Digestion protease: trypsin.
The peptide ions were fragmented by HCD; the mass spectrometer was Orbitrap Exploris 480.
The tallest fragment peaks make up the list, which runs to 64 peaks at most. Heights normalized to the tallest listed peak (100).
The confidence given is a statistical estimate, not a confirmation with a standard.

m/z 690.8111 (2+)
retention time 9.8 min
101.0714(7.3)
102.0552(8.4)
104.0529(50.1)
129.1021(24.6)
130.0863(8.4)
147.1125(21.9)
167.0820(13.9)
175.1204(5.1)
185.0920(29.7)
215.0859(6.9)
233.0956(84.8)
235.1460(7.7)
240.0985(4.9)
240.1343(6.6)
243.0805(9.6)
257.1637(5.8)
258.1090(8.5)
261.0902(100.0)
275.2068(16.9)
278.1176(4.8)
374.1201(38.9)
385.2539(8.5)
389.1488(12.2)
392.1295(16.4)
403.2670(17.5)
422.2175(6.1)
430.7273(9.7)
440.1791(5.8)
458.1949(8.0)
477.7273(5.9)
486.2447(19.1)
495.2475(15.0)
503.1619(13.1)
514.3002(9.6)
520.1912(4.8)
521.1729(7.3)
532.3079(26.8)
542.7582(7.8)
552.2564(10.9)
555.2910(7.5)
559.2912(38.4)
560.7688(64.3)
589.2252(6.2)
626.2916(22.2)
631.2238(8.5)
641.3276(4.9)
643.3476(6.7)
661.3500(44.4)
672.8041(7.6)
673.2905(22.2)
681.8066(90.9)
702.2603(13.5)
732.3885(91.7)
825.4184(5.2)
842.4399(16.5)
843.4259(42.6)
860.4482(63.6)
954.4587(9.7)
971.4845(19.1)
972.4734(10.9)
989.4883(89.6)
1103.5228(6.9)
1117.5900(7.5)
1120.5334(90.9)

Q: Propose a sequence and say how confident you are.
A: EMMEQAEEQKK (confidence 99%)

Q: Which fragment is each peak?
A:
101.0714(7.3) [Imm-Q]
102.0552(8.4) [a1]
104.0529(50.1) [Imm-M]
129.1021(24.6) [y1-H2O]
130.0863(8.4) [y1-NH3]
147.1125(21.9) [y1]
167.0820(13.9) [unknown]
175.1204(5.1) [unknown]
185.0920(29.7) [unknown]
215.0859(6.9) [unknown]
233.0956(84.8) [a2]
235.1460(7.7) [unknown]
240.0985(4.9) [int. EQ-H2O]
240.1343(6.6) [unknown]
243.0805(9.6) [b2-H2O]
257.1637(5.8) [unknown]
258.1090(8.5) [int. EQ]
261.0902(100.0) [b2]
275.2068(16.9) [y2]
278.1176(4.8) [unknown]
374.1201(38.9) [b3-H2O]
385.2539(8.5) [y3-H2O]
389.1488(12.2) [int. MEQ]
392.1295(16.4) [b3]
403.2670(17.5) [y3]
422.2175(6.1) [y7-NH3(2+)]
430.7273(9.7) [y7(2+)]
440.1791(5.8) [unknown]
458.1949(8.0) [unknown]
477.7273(5.9) [unknown]
486.2447(19.1) [y8-H2O(2+)]
495.2475(15.0) [y8(2+)]
503.1619(13.1) [b4-H2O]
514.3002(9.6) [y4-H2O]
520.1912(4.8) [int. MMEQ]
521.1729(7.3) [b4]
532.3079(26.8) [y4]
542.7582(7.8) [unknown]
552.2564(10.9) [y9-NH3(2+)]
555.2910(7.5) [unknown]
559.2912(38.4) [unknown]
560.7688(64.3) [y9(2+)]
589.2252(6.2) [unknown]
626.2916(22.2) [y10(2+)]
631.2238(8.5) [b5-H2O]
641.3276(4.9) [unknown]
643.3476(6.7) [unknown]
661.3500(44.4) [y5]
672.8041(7.6) [unknown]
673.2905(22.2) [unknown]
681.8066(90.9) [prec-H2O(2+)]
702.2603(13.5) [b6-H2O]
732.3885(91.7) [y6]
825.4184(5.2) [unknown]
842.4399(16.5) [y7-H2O]
843.4259(42.6) [y7-NH3]
860.4482(63.6) [y7]
954.4587(9.7) [unknown]
971.4845(19.1) [y8-H2O]
972.4734(10.9) [unknown]
989.4883(89.6) [y8]
1103.5228(6.9) [unknown]
1117.5900(7.5) [unknown]
1120.5334(90.9) [y9]

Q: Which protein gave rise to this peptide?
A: Membrane protein insertase YidC (yidC, F0RH16, Cellulophaga lytica), residues 603 to 613.